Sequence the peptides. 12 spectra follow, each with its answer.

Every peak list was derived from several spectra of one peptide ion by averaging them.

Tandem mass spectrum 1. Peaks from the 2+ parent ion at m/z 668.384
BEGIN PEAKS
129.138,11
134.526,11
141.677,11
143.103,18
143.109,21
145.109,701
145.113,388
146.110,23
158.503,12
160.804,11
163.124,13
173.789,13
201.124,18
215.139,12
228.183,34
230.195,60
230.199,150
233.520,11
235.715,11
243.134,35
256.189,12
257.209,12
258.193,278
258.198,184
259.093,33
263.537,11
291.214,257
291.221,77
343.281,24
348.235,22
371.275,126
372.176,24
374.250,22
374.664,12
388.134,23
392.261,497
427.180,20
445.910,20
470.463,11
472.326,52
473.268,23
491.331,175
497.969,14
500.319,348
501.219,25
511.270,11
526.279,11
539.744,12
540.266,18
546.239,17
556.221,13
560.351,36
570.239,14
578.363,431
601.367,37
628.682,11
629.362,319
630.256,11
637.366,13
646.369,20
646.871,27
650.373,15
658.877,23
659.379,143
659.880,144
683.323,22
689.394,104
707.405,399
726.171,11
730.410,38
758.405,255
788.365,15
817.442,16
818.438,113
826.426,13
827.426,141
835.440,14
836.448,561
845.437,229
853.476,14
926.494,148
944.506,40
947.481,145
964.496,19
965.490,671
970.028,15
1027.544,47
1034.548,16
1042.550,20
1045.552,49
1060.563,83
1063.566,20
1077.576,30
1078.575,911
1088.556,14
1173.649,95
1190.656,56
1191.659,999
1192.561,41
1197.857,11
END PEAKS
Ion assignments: [(145.109, "whole tag"), (146.110, "whole tag 13C"), (201.124, "internal VT"), (215.139, "internal LE-CO"), (230.199, "a1"), (243.134, "internal LE"), (258.193, "b1"), (259.093, "internal EE"), (291.214, "y1"), (343.281, "a2"), (371.275, "b2"), (372.176, "internal LEE"), (374.250, "y2-H2O"), (388.134, "internal EEE"), (392.261, "y2"), (472.326, "a3"), (491.331, "y3"), (500.319, "b3"), (501.219, "internal LEEE"), (560.351, "y4-H2O"), (578.363, "y4"), (601.367, "a4"), (629.362, "b4"), (659.379, "prec-H2O++"), (659.880, "prec-H2O++ 13C"), (689.394, "y5-H2O"), (707.405, "y5"), (730.410, "a5"), (758.405, "b5"), (817.442, "a6"), (818.438, "y6-H2O"), (827.426, "b6-H2O"), (836.448, "y6"), (845.437, "b6"), (926.494, "b7-H2O"), (944.506, "b7"), (947.481, "y7-H2O"), (965.490, "y7"), (1027.544, "b8-H2O"), (1045.552, "b8"), (1060.563, "y8-H2O"), (1078.575, "y8")]
Top hit: [iTRAQ4plex]-LLEEESVTK[iTRAQ4plex]
Estimated confidence: very strong
Other candidates: none in contention
Matched intensity: 75% | Residues whose order the peaks leave open: none

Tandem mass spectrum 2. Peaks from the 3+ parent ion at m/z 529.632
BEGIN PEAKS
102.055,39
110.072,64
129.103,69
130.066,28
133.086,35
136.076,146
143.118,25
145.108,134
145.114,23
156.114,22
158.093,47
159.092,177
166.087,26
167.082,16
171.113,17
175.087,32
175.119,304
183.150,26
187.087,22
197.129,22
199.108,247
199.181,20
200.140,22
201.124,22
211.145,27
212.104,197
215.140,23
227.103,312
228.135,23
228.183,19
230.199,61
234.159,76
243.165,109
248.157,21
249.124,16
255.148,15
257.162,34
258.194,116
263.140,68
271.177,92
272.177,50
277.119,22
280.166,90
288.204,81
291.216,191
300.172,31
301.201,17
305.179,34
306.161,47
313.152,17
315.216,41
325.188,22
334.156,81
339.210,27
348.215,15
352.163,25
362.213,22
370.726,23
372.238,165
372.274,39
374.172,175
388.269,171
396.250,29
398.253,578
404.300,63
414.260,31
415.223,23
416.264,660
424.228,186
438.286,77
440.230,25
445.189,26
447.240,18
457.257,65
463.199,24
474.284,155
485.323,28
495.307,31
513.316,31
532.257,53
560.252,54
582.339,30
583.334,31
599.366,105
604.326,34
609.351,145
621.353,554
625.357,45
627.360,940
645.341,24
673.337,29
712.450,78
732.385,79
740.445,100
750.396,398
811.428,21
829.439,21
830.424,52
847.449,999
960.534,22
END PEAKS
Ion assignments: [(102.055, "Imm-E"), (145.108, "whole tag"), (158.093, "y1-NH3"), (159.092, "Imm-W"), (171.113, "internal TP-CO"), (175.119, "y1"), (183.150, "internal LP-CO"), (199.108, "internal TP"), (200.140, "internal NL-CO"), (211.145, "internal LP"), (212.104, "internal PN"), (227.103, "internal PE"), (228.135, "internal NL"), (230.199, "a1"), (249.124, "internal EF-CO"), (258.194, "b1"), (271.177, "y2-NH3"), (272.177, "internal WL-CO"), (277.119, "internal EF"), (288.204, "y2"), (300.172, "internal WL"), (306.161, "internal FW-CO"), (313.152, "internal TPN"), (315.216, "b2"), (325.188, "internal PNL"), (334.156, "internal FW"), (374.172, "internal PEF"), (388.269, "a3"), (398.253, "b3-H2O"), (415.223, "y6-H2O++"), (416.264, "b3"), (424.228, "y6++"), (445.189, "internal EFW-H2O"), (447.240, "internal FWL"), (457.257, "y3-NH3"), (463.199, "internal EFW"), (474.284, "y3"), (485.323, "a4"), (495.307, "b4-H2O"), (513.316, "b4"), (560.252, "internal PEFW"), (599.366, "a5"), (604.326, "y4-NH3"), (609.351, "b5-H2O"), (621.353, "y4"), (627.360, "b5"), (673.337, "internal PEFWL"), (712.450, "a6"), (732.385, "y5-H2O"), (740.445, "b6"), (750.396, "y5"), (829.439, "y6-H2O"), (830.424, "y6-NH3"), (847.449, "y6"), (960.534, "y7")]
Top hit: [iTRAQ4plex]-IGTPNLPEFWLR
Estimated confidence: very strong
Other candidates: none in contention
Matched intensity: 80% | Residues whose order the peaks leave open: none

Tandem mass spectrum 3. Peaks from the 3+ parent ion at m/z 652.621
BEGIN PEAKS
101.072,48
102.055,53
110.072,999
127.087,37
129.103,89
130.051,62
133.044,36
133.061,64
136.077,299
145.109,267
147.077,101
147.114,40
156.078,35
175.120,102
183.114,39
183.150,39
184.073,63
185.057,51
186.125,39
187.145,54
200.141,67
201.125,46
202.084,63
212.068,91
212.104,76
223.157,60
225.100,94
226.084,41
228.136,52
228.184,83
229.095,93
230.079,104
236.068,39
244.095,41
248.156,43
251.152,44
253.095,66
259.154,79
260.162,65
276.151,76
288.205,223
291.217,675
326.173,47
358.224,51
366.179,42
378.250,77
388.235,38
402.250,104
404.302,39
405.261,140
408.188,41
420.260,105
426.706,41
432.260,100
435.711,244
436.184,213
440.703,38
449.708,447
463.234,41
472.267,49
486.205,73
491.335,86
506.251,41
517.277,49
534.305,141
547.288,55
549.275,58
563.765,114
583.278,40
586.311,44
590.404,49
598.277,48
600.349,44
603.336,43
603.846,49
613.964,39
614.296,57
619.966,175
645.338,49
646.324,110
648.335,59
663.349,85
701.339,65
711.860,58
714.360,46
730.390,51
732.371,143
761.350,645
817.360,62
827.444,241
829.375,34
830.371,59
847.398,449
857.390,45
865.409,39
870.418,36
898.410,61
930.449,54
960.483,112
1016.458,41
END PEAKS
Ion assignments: [(102.055, "Imm-E"), (110.072, "Imm-H"), (133.044, "Imm-C(cam)"), (145.109, "whole tag"), (223.157, "internal HI-CO"), (225.100, "internal DH-CO"), (226.084, "internal EN-H2O"), (244.095, "internal EN"), (248.156, "a1"), (251.152, "internal HI"), (253.095, "internal DH"), (276.151, "b1"), (291.217, "y1"), (326.173, "internal PLD"), (366.179, "internal LDH"), (402.250, "y2-H2O"), (408.188, "a2"), (420.260, "y2"), (436.184, "b2"), (440.703, "b6-H2O++"), (449.708, "b6++"), (463.234, "internal PLDH"), (486.205, "internal C[Carbamidomethyl]PLD"), (506.251, "b7++"), (517.277, "y3-NH3"), (534.305, "y3"), (549.275, "y8-H3PO4++"), (563.765, "b8++"), (619.966, "prec-H3PO4+++"), (645.338, "y4-H2O"), (646.324, "b4"), (663.349, "y4"), (711.860, "y11-H3PO4++"), (732.371, "y5-H3PO4"), (761.350, "b5"), (847.398, "y6-H3PO4"), (870.418, "a6"), (898.410, "b6"), (960.483, "y7-H3PO4")]
Top hit: [iTRAQ4plex]-MC[Carbamidomethyl]PLDHIDS[Phospho]ENEK[iTRAQ4plex]
Estimated confidence: very strong
Other candidates: none in contention
Matched intensity: 58% | Residues whose order the peaks leave open: P3-L4

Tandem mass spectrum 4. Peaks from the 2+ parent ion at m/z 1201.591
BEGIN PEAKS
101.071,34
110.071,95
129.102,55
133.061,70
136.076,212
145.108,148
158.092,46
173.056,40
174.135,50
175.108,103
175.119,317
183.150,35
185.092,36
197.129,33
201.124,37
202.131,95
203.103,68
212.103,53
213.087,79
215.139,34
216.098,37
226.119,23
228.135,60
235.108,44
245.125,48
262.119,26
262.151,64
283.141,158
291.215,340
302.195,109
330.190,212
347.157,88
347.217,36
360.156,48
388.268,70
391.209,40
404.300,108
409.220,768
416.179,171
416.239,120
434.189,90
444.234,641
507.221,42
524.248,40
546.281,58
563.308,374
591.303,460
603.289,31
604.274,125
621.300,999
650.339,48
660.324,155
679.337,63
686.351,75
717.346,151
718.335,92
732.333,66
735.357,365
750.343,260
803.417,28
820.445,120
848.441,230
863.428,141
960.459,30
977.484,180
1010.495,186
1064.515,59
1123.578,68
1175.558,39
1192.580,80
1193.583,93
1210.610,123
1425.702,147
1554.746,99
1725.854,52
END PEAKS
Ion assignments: [(101.071, "Imm-Q"), (145.108, "whole tag"), (158.092, "y1-NH3"), (174.135, "a1"), (175.119, "y1"), (185.092, "internal PD-CO"), (201.124, "internal SL"), (202.131, "b1"), (213.087, "internal PD"), (216.098, "internal SQ"), (235.108, "internal FS"), (245.125, "y2-NH3"), (262.119, "internal NF"), (262.151, "y2"), (302.195, "a2"), (330.190, "b2"), (360.156, "internal PDF"), (391.209, "y3-H2O"), (409.220, "y3"), (416.239, "a3"), (444.234, "b3"), (507.221, "y4-NH3"), (524.248, "y4"), (563.308, "a4"), (591.303, "b4"), (603.289, "y5-H2O"), (604.274, "y5-NH3"), (621.300, "y5"), (660.324, "b5-H2O"), (717.346, "b6-H2O"), (718.335, "b6-NH3"), (732.333, "y6-H2O"), (735.357, "b6"), (750.343, "y6"), (820.445, "a7"), (848.441, "b7"), (863.428, "y7"), (960.459, "b8-NH3"), (977.484, "b8"), (1010.495, "y8"), (1064.515, "b9"), (1123.578, "y9"), (1175.558, "b10-NH3"), (1192.580, "b10"), (1193.583, "y10-NH3"), (1210.610, "y10"), (1425.702, "y12"), (1554.746, "y13")]
Top hit: [iTRAQ4plex]-GQNFSGIESQSLFIEPDFSR
Estimated confidence: very strong
Other candidates: none in contention
Matched intensity: 77% | Taxon: Plasmodium falciparum | Residues whose order the peaks leave open: S5-G6

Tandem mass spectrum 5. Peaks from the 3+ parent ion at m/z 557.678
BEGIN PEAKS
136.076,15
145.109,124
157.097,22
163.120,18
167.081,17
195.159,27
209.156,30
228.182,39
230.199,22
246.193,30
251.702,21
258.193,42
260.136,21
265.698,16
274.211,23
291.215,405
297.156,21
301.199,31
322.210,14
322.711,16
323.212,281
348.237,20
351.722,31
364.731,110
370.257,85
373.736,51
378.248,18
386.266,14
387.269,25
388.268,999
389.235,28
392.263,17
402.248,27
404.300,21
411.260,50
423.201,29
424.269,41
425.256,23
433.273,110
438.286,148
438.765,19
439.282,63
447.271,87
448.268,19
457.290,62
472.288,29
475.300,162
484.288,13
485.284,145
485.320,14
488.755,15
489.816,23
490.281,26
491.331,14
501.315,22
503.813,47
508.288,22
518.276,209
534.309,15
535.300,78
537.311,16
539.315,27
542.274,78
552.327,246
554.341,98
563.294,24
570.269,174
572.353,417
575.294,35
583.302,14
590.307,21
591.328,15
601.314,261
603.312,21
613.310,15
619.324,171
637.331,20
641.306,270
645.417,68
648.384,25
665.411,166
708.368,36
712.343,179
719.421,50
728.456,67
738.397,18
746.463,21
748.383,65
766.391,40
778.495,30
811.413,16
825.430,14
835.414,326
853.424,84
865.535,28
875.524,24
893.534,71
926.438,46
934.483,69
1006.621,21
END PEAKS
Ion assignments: [(145.109, "whole tag"), (209.156, "b1++"), (265.698, "b2++"), (291.215, "y1"), (323.212, "b3++"), (364.731, "b4-H2O++"), (373.736, "b4++"), (438.286, "y2"), (439.282, "y2 13C"), (447.271, "b5++"), (503.813, "b6++"), (534.309, "y3-H2O"), (535.300, "y3-NH3"), (552.327, "y3"), (645.417, "b3"), (648.384, "y4-NH3"), (665.411, "y4"), (728.456, "b4-H2O"), (746.463, "b4"), (778.495, "y5"), (865.535, "a5"), (875.524, "b5-H2O"), (893.534, "b5"), (1006.621, "b6")]
Top hit: [iTRAQ4plex]-K[iTRAQ4plex]LDTFLLNFK[iTRAQ4plex]
Estimated confidence: very strong
Other candidates: none in contention
Matched intensity: 29% | Residues whose order the peaks leave open: none

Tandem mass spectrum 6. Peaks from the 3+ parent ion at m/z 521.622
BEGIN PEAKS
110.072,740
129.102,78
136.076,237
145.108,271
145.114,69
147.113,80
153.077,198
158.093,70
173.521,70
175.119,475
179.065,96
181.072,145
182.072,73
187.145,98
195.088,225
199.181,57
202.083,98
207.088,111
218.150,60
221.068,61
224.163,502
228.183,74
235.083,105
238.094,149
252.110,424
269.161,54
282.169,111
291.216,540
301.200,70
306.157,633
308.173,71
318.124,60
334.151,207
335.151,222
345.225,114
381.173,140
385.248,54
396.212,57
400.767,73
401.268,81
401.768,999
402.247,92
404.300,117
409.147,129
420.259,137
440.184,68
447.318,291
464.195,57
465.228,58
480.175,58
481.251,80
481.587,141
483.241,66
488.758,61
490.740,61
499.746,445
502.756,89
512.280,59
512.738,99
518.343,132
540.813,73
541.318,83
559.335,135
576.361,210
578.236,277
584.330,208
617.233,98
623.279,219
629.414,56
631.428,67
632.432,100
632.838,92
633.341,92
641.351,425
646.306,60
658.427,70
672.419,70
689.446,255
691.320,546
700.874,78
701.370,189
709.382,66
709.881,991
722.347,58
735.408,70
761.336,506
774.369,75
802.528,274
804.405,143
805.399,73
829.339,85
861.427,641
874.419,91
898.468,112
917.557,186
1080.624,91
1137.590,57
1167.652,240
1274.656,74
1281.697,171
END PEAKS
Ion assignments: [(110.072, "Imm-H"), (136.076, "Imm-Y"), (145.108, "whole tag"), (158.093, "y1-NH3"), (175.119, "y1"), (224.163, "y2++"), (282.169, "b1"), (345.225, "y4++"), (381.173, "b5++"), (396.212, "b2"), (401.768, "y5++"), (447.318, "y2"), (480.175, "internal NSYD"), (483.241, "b3"), (540.813, "y7++"), (541.318, "y7++ 13C"), (559.335, "y3-NH3"), (576.361, "y3"), (584.330, "y8++"), (632.838, "y9-NH3++"), (633.341, "y9-NH3++ 13C"), (641.351, "y9++"), (646.306, "b4"), (672.419, "y4-NH3"), (689.446, "y4"), (761.336, "b5"), (802.528, "y5"), (874.419, "b6"), (917.557, "y6"), (1080.624, "y7"), (1167.652, "y8"), (1281.697, "y9")]
Top hit: [iTRAQ4plex]-HNSYDIIEK[iTRAQ4plex]R
Estimated confidence: very strong
Other candidates: none in contention
Matched intensity: 42% | Taxon: Plasmodium falciparum | Residues whose order the peaks leave open: none

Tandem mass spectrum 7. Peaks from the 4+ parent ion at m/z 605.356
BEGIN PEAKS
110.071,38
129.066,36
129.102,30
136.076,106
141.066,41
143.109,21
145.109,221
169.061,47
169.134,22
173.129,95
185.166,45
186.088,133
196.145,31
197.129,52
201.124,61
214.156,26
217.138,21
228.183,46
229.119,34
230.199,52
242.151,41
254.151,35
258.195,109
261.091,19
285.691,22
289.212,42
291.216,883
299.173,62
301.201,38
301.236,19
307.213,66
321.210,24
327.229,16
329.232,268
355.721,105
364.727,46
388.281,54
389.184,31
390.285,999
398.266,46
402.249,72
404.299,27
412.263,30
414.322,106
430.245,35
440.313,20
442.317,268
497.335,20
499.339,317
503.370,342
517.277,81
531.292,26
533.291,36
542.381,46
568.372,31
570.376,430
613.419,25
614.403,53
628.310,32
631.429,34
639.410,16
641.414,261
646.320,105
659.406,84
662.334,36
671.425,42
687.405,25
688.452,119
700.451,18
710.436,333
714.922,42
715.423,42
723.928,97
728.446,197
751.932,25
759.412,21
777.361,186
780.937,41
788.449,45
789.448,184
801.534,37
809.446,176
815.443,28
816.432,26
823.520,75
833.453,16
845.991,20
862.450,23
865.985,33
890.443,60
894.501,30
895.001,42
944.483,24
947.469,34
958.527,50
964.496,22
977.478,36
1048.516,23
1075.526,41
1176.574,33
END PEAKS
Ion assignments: [(129.066, "internal GA"), (145.109, "whole tag"), (173.129, "internal SI-CO"), (186.088, "internal GQ"), (201.124, "internal SI"), (214.156, "internal QI-CO"), (229.119, "internal DI"), (230.199, "a1"), (242.151, "internal QI"), (258.195, "b1"), (261.091, "internal ME"), (291.216, "y1"), (299.173, "internal IGQ"), (301.236, "a2"), (329.232, "b2"), (390.285, "y2"), (402.249, "internal EK[iTRAQ4plex]"), (412.263, "internal IGQI"), (414.322, "a3"), (442.317, "b3"), (499.339, "b4"), (503.370, "y3"), (517.277, "internal K[iTRAQ4plex]ED"), (531.292, "internal EK[iTRAQ4plex]E"), (533.291, "internal MEK[iTRAQ4plex]"), (542.381, "a5"), (570.376, "b5"), (613.419, "y4-H2O"), (614.403, "y4-NH3"), (631.429, "y4"), (641.414, "b6"), (646.320, "internal EK[iTRAQ4plex]ED"), (659.406, "y9++"), (662.334, "internal MEK[iTRAQ4plex]E"), (671.425, "y5-NH3"), (687.405, "b11++"), (688.452, "y5"), (700.451, "a7"), (710.436, "b7-H2O"), (714.922, "y10-H2O++"), (715.423, "y10-H2O++ 13C"), (723.928, "y10++"), (728.446, "b7"), (751.932, "b12++"), (780.937, "y11-NH3++"), (789.448, "y11++"), (801.534, "y6"), (809.446, "b13++"), (823.520, "b8-H2O"), (845.991, "y12++"), (865.985, "b14++"), (894.501, "b15++"), (895.001, "b15++ 13C"), (958.527, "b16++")]
Top hit: [iTRAQ4plex]-IAIGAASIMEK[iTRAQ4plex]EDIGQIVK[iTRAQ4plex]
Estimated confidence: very strong
Other candidates: none in contention
Matched intensity: 79% | Taxon: Plasmodium falciparum | Residues whose order the peaks leave open: none

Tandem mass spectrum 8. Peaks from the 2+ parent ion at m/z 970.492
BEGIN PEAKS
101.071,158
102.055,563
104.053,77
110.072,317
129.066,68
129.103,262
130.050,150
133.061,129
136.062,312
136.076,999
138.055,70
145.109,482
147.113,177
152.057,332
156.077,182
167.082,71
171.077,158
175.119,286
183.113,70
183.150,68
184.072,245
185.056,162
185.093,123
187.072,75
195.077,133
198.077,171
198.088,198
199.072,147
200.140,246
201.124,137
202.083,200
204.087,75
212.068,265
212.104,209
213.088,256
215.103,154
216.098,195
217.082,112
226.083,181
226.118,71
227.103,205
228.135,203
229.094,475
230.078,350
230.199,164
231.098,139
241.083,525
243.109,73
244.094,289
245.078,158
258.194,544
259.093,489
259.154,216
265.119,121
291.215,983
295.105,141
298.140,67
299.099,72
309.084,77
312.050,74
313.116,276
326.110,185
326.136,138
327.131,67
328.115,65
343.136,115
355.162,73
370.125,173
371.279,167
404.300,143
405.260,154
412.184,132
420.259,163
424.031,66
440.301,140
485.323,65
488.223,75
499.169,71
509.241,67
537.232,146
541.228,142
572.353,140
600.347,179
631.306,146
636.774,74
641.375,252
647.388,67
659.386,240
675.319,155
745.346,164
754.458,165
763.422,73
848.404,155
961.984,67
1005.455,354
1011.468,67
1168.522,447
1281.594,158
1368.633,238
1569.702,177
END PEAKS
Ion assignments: [(136.076, "Imm-Y"), (145.109, "whole tag"), (175.119, "y1"), (230.199, "a1"), (258.194, "b1"), (371.279, "b2"), (440.301, "b3-H2O"), (572.353, "b4"), (641.375, "b5-H2O"), (659.386, "b5"), (675.319, "y6"), (754.458, "b6-H2O"), (961.984, "prec-NH3++"), (1005.455, "y9"), (1168.522, "y10"), (1281.594, "y11"), (1368.633, "y12"), (1569.702, "y14")]
Top hit: [iTRAQ4plex]-LISNSIYGC[Carbamidomethyl]LGNTNNR
Estimated confidence: very strong
Other candidates: none in contention
Matched intensity: 26% | Residues whose order the peaks leave open: S3-N4, G8-L10, G11-N15

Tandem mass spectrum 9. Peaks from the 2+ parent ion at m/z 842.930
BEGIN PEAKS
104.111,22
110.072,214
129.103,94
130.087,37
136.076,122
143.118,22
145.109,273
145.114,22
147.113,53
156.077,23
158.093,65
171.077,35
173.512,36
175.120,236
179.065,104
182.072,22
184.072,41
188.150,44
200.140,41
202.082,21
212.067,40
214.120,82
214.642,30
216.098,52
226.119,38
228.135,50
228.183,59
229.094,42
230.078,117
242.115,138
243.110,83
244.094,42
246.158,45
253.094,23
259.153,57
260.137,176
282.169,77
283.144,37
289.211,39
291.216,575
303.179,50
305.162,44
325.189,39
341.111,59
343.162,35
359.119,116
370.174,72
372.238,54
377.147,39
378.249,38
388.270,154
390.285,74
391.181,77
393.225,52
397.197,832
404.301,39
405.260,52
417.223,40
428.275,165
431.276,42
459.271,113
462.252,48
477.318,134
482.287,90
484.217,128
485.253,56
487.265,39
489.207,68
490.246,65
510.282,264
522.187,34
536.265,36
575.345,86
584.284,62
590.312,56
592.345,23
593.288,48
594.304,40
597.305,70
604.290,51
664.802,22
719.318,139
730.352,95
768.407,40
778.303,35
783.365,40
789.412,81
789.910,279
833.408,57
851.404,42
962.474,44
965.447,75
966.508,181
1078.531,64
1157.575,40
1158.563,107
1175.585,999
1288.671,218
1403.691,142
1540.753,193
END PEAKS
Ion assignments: [(110.072, "Imm-H"), (145.109, "whole tag"), (158.093, "y1-NH3"), (175.120, "y1"), (246.158, "y2"), (282.169, "b1"), (325.189, "internal PLN"), (393.225, "y3"), (397.197, "b2"), (482.287, "a3"), (510.282, "b3"), (851.404, "y7"), (965.447, "y8"), (1078.531, "y9"), (1157.575, "y10-H2O"), (1158.563, "y10-NH3"), (1175.585, "y10"), (1288.671, "y11"), (1403.691, "y12")]
Top hit: [iTRAQ4plex]-HDIPLNTNNEFAR
Estimated confidence: very strong
Other candidates: none in contention
Matched intensity: 40% | Residues whose order the peaks leave open: T7-E10

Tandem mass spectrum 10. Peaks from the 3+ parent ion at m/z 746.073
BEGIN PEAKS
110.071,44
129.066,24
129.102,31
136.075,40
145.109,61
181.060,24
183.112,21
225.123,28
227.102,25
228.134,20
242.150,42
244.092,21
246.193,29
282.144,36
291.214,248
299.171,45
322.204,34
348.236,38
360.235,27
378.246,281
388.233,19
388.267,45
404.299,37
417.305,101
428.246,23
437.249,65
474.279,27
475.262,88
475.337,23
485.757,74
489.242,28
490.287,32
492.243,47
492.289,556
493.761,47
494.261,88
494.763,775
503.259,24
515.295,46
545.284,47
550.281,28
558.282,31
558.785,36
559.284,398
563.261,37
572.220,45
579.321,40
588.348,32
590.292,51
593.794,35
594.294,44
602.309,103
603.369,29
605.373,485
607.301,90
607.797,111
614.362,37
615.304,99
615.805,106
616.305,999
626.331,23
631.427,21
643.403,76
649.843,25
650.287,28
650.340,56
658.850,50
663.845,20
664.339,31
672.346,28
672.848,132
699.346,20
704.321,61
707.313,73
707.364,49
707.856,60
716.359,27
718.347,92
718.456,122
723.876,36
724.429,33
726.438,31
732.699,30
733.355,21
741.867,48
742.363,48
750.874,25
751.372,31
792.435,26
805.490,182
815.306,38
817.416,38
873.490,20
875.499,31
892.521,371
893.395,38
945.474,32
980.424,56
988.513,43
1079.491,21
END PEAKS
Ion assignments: [(145.109, "whole tag"), (227.102, "internal PE"), (228.134, "internal NI"), (244.092, "internal EN"), (291.214, "y1"), (322.204, "b3++"), (360.235, "y2-H2O"), (378.246, "y2"), (417.305, "b1"), (428.246, "b5-H2O++"), (437.249, "b5++"), (474.279, "y3-H2O"), (475.262, "y3-NH3"), (485.757, "b6-H2O++"), (492.289, "y3"), (494.763, "b6++"), (550.281, "b7-H2O++"), (559.284, "b7++"), (572.220, "internal PETED"), (588.348, "y4-NH3"), (605.373, "y4"), (607.301, "b8-H2O++"), (607.797, "b8-NH3++"), (616.305, "b8++"), (643.403, "b3"), (663.845, "b9-H2O++"), (664.339, "b9-NH3++"), (672.848, "b9++"), (707.364, "b10-H2O++"), (707.856, "b10-NH3++"), (716.359, "b10++"), (718.456, "y5"), (726.438, "b4-H2O"), (750.874, "b11-H2O++"), (751.372, "b11-NH3++"), (805.490, "y6"), (873.490, "b5"), (875.499, "y7-NH3"), (892.521, "y7"), (988.513, "b6")]
Top hit: [iTRAQ4plex]-K[iTRAQ4plex]PETEDENISSLINSK[iTRAQ4plex]
Estimated confidence: very strong
Other candidates: none in contention
Matched intensity: 70% | Residues whose order the peaks leave open: P2-E3, T4-E5

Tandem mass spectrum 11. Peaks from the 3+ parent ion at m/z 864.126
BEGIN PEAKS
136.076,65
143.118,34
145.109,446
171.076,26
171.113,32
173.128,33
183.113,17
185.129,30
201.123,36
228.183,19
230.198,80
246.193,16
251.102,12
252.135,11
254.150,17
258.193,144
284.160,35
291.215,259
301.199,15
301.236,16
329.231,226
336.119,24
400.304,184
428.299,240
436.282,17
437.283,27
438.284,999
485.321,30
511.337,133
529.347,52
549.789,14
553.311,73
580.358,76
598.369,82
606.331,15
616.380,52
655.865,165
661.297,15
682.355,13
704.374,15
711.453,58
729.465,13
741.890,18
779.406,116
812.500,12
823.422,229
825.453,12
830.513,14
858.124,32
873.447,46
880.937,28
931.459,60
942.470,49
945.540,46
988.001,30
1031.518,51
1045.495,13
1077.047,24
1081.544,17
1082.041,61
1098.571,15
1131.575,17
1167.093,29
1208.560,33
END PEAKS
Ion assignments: [(136.076, "Imm-Y"), (143.118, "internal AV-CO"), (145.109, "whole tag"), (171.113, "internal AV"), (173.128, "internal VT-CO"), (183.113, "internal VT-H2O"), (201.123, "internal VT"), (230.198, "a1"), (258.193, "b1"), (291.215, "y1"), (301.236, "a2"), (329.231, "b2"), (336.119, "internal DYG"), (400.304, "a3"), (428.299, "b3"), (438.284, "y2"), (511.337, "b4-H2O"), (529.347, "b4"), (549.789, "y7++"), (553.311, "y3"), (598.369, "b5-H2O"), (606.331, "y8++"), (616.380, "b5"), (655.865, "y9++"), (682.355, "y4"), (704.374, "y10-H2O++"), (711.453, "b6-H2O"), (729.465, "b6"), (741.890, "y11++"), (779.406, "y5"), (812.500, "b7-H2O"), (823.422, "y12++"), (830.513, "b7"), (858.124, "prec-H2O+++"), (880.937, "y13++"), (931.459, "y14++"), (942.470, "y6"), (945.540, "b8"), (988.001, "y15++"), (1031.518, "y16++"), (1077.047, "b18++"), (1081.544, "y7-NH3"), (1082.041, "y17++"), (1098.571, "y7"), (1131.575, "y18++"), (1167.093, "y19++")]
Top hit: [iTRAQ4plex]-IAVTSLTDYGDVIRYPEDFK[iTRAQ4plex]
Estimated confidence: very strong
Other candidates: none in contention
Matched intensity: 91% | Taxon: Plasmodium falciparum | Residues whose order the peaks leave open: G10-D11

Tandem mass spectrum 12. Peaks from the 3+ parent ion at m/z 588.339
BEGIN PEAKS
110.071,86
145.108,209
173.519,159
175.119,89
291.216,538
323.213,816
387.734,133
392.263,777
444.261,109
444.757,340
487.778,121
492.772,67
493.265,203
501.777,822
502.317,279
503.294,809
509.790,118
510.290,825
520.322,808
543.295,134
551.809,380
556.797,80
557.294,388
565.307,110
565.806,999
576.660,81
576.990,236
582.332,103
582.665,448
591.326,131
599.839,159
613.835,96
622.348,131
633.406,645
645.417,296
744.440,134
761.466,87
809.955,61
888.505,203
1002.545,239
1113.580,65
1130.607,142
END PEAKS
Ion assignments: [(145.108, "whole tag"), (291.216, "y1"), (323.213, "b3++"), (387.734, "b4++"), (392.263, "y2"), (444.757, "b5++"), (492.772, "b6-H2O++"), (493.265, "b6-NH3++"), (501.777, "b6++"), (502.317, "y3-H2O"), (503.294, "y3-NH3"), (520.322, "y3"), (556.797, "b7-H2O++"), (557.294, "b7-NH3++"), (565.806, "b7++"), (582.332, "prec-H2O+++"), (582.665, "prec-NH3+++"), (613.835, "b8-NH3++"), (622.348, "b8++"), (633.406, "y4"), (645.417, "b3"), (744.440, "y5-NH3"), (761.466, "y5"), (888.505, "b5"), (1002.545, "b6"), (1113.580, "b7-NH3"), (1130.607, "b7")]
Top hit: [iTRAQ4plex]-K[iTRAQ4plex]IDENNQIQTK[iTRAQ4plex]
Estimated confidence: very strong
Other candidates: none in contention
Matched intensity: 78% | Residues whose order the peaks leave open: K1-D3

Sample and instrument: Sample species: Plasmodium falciparum. The data were collected using HCD fragmentation.